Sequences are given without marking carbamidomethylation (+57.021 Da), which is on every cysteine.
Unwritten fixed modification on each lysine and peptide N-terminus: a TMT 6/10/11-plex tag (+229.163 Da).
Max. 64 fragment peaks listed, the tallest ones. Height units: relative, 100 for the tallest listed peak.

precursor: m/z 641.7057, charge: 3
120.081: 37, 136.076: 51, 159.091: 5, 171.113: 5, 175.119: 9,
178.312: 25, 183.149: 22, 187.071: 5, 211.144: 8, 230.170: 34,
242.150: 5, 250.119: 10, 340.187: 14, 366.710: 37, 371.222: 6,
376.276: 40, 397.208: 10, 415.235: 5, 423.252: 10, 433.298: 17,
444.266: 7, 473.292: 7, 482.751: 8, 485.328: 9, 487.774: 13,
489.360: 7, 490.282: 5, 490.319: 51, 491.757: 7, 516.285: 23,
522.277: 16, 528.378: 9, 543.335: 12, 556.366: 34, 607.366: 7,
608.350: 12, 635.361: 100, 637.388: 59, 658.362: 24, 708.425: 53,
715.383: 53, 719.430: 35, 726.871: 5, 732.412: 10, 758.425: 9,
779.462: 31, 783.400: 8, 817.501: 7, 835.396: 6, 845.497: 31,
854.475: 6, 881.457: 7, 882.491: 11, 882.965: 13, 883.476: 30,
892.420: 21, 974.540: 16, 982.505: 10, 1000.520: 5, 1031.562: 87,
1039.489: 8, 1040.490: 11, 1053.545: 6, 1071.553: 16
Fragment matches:
Imm-F	120.08
Imm-Y	136.08
int(GL)	171.11
int(LP-28)	183.15
int(EG)	187.07
int(LP)	211.14
intact tag	230.17
int(GLA)	242.15
int(PIE)	340.19
y1	376.28
int(PIEG)	397.21
y2-17	473.29
y2	490.32
b2	522.28
a3	607.37
b3	635.36
y3	637.39
y4	708.43
b4	732.41
y5	779.46
a5	817.50
b5	845.50
b6	974.54
b7	1031.56
Plausible peptides:
* EYLPIEGLAAFNK (prob. 0.99)
Theoretical neutral mass: 1922.0919 Da
Precursor mass error: +1.8 ppm
Share of listed intensity explained: 56%
Bond coverage: 11 of 12
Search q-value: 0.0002
Observed mass: 1922.095 Da
Stretches of unproven order: E1-Y2

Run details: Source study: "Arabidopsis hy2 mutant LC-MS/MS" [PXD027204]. Sample: Arabidopsis thaliana. Sample conditions: strain: Col-4; material: seedlings; genotype: wild type; medium: half-strength Murashige and Skoog, 1% sucrose, agar; fraction: 5. Enzyme used for proteolysis: trypsin. The fragmentation method was HCD, and the measurements were made on Orbitrap Fusion Lumos.